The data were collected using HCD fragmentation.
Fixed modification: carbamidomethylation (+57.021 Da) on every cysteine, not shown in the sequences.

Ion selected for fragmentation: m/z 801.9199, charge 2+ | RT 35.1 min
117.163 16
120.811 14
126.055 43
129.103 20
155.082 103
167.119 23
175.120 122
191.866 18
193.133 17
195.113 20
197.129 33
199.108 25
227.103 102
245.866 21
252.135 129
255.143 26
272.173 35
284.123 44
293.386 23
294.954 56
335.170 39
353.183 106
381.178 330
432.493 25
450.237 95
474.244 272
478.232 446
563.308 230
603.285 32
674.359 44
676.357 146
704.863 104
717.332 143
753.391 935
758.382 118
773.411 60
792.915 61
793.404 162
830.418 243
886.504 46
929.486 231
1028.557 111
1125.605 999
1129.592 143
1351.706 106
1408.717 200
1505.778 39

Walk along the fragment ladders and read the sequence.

Precursor m/z = 801.9199, charge = 2+, neutral mass = 1601.825 Da.

y ions read from the C-terminal end; the starting point is water plus a proton (19.018):
y1 175.120: +156.102 = R
y? 474.244: +299.124 = a gap, left open
y? 603.285: +129.041 = E
y? 717.332: +114.047 = N
y? 830.418: +113.086 = L/I
y? 929.486: +99.068 = V
y? 1028.557: +99.071 = V
y? 1125.605: +97.048 = P
y? 1351.706: +226.101 = a gap consistent with E + P
y? 1408.717: +57.011 = G
y? 1505.778: +97.061 = P
Spacing between the final y ion and MH+: 97.05 = P

b fragments, read from the N-terminus, starting with one proton (1.007):
b2 195.113: +194.106 = a gap consistent with P + P
b3 252.135: +57.022 = G
b5 478.232: +226.097 = a gap consistent with E + P
b7 674.359: +196.127 = a gap consistent with P + V
b8 773.411: +99.052 = V
b9 886.504: +113.093 = L/I
b11 1129.592: +243.088 = a gap consistent with D + Q, or E + N, or G + W

Result: PPG[gap 226.097]PVVLNE[gap 299.124]R, incomplete where a mass is shown. Mass does not tell L from I, so L stands for either.

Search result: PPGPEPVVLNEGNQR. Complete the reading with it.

226.097: PE, 226.095 by calculation
299.124: GNQ, 299.123 by calculation
Calculated mass 1601.816 Da; observed 1601.825 Da.

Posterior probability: 99%
Peak labels: 1125.605 y10, 753.391 y14^2+, 478.232 b5, 381.178 internal-PGPE, 474.244 y4, 830.418 y7, 929.486 y8, 563.308 y10^2+, 1408.717 y13, 793.404 precursor-NH3^2+, 676.357 y12^2+, 1129.592 b11, 717.332 y6, 252.135 b3, 175.120 y1, 1028.557 y9, 1351.706 y12, 704.863 y13^2+, 155.082 internal-PG, 227.103 internal-PE, 450.237 a5, 792.915 precursor-H2O^2+, 773.411 b8, 886.504 b9, 284.123 internal-GPE, 674.359 b7, 1505.778 y14, 197.129 internal-PV, 603.285 y5, 199.108 internal-PE-CO, 167.119 a2, 195.113 b2